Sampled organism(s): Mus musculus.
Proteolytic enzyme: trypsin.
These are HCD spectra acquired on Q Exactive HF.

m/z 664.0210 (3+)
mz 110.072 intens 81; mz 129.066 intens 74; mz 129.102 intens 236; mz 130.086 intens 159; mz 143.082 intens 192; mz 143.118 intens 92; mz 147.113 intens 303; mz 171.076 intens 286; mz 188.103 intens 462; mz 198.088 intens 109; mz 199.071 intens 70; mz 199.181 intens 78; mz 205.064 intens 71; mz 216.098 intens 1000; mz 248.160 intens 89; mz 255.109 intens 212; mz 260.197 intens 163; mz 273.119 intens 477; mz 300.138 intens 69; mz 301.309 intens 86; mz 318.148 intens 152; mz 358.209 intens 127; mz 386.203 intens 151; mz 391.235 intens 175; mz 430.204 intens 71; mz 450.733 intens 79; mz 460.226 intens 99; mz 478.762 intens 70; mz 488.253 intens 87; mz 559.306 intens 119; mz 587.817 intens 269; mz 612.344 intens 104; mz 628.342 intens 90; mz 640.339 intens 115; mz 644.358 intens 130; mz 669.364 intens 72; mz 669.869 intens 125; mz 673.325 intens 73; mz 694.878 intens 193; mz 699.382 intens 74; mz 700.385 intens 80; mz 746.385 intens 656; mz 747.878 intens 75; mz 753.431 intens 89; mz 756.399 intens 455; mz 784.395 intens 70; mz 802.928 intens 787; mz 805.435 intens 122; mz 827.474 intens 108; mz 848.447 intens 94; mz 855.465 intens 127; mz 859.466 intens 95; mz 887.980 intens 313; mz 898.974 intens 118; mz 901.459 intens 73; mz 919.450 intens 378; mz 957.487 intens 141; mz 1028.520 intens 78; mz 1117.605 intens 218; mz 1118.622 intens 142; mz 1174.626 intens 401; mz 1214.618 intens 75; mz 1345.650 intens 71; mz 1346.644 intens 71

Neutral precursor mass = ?
Applying (m/z − 1.00728) × 3 yields 1989.041 Da.

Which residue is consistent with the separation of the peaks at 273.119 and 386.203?
Here the gap is 113.084, a match for leucine or isoleucine (L/I) with its residue mass of 113.084.

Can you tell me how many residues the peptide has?
It contains 19 residues.

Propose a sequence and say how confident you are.
NTGIICTIGPASRSVEMLK
Estimated probability: 99%

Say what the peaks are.
b2 at 216.098; y15(2+) at 802.928; y14(2+) at 746.385; b3 at 273.119; a2 at 188.103; y11 at 1174.626; y17(2+) at 887.980; y1 at 147.113; y11(2+) at 587.817; y1-18 at 129.102; y10 at 1117.605; b3-18 at 255.109; y13(2+) at 694.878; y3 at 391.235; y2 at 260.197; y1-17 at 130.086; ICT internal at 318.148; b4 at 386.203; y12(2+) at 644.358; a4 at 358.209; y10(2+) at 559.306; b2-18 at 198.088; y16(2+) at 859.466; CT internal at 205.064; b2-17 at 199.071; ICT-18 internal at 300.138

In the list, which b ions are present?
b2, b3 and b4.

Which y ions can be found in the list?
y1, y2, y3, y10, y11, y12, y13, y14, y15, y16 and y17.